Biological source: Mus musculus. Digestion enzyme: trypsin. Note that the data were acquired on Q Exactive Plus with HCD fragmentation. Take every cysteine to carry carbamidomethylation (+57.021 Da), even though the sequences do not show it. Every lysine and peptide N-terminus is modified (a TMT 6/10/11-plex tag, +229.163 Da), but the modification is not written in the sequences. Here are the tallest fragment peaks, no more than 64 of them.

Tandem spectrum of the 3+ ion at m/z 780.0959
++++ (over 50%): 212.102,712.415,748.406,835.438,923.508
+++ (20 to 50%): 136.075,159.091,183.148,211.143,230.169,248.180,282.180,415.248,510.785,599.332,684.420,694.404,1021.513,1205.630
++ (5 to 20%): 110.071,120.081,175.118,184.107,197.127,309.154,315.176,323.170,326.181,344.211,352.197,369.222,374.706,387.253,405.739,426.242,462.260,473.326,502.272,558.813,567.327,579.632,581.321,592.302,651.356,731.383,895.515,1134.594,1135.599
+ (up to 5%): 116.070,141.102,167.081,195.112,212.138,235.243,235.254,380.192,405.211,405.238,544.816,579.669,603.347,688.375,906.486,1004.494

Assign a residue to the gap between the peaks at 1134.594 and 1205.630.
The observed gap, 71.036, agrees with the residue mass of alanine (A), 71.037.

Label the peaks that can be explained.
175.118 y1 +R; 369.222 y3 +PP; 426.242 y4 +G; 651.356 y6 +PQ; 326.181 y6^2; 748.406 y7 +P; 374.706 y7^2; 835.438 y8 +S; 1021.513 y9 +W; 1134.594 y10 +L; 1205.630 y11 +A; 344.211 b1 +N; 415.248 b2 +A; 599.332 b4 +PS; 712.415 b5 +L; 923.508 b7 +PN; 352.197 y3-NH3; 731.383 y7-NH3; 1004.494 y9-NH3; 581.321 b4-H2O; 694.404 b5-H2O; 906.486 b7-NH3; 387.253 a2; 684.420 a5; 895.515 a7; 183.148 internal-LP-CO; 184.107 internal-PN-CO; 195.112 internal-PP; 211.143 internal-LP; 212.102 internal-PN; 282.180 internal-PLA; 309.154 internal-PNP; 323.170 internal-PPQ; 380.192 internal-PPQG; 159.091 Imm-W; 230.169 tag ion; 1135.599 y10 iso1

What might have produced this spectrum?
1. NAPSLPNPLALWSPPQGPPR (confidence 99%)